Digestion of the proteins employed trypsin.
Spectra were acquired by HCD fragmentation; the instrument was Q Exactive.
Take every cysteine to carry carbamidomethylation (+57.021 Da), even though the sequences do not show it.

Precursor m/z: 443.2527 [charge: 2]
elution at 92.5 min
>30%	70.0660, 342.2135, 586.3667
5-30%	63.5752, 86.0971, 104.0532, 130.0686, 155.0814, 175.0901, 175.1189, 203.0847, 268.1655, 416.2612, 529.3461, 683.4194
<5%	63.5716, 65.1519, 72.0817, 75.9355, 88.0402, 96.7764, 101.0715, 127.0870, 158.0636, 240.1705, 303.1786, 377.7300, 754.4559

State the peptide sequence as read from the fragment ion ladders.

The precursor ion (m/z 443.2527, charge 2+) has a neutral mass of 884.491 Da.

y series | from C-terminus | start H2O + H+ (19.018):
y1 175.1189: +156.1011 = R
y2 303.1786: +128.0597 = Q
y3 416.2612: +113.0826 = L/I
y4 529.3461: +113.0849 = L/I
y5 586.3667: +57.0206 = G
y6 683.4194: +97.0527 = P
y7 754.4559: +71.0365 = A
Last y ion to MH+: 131.04 = M

Sequence matched: MAPGIIQR (theoretical mass 884.490 Da). The mass differences alone cannot distinguish L from I.

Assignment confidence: 0.99
Ion assignments:
70.07 immonium P
86.10 immonium L/I
101.07 immonium Q
104.05 immonium M
127.09 PG-CO internal
155.08 PG internal
175.09 a2
175.12 y1
203.08 b2
268.17 PGI internal
303.18 y2
342.21 y6++
377.73 y7++
416.26 y3
529.35 y4
586.37 y5
683.42 y6
754.46 y7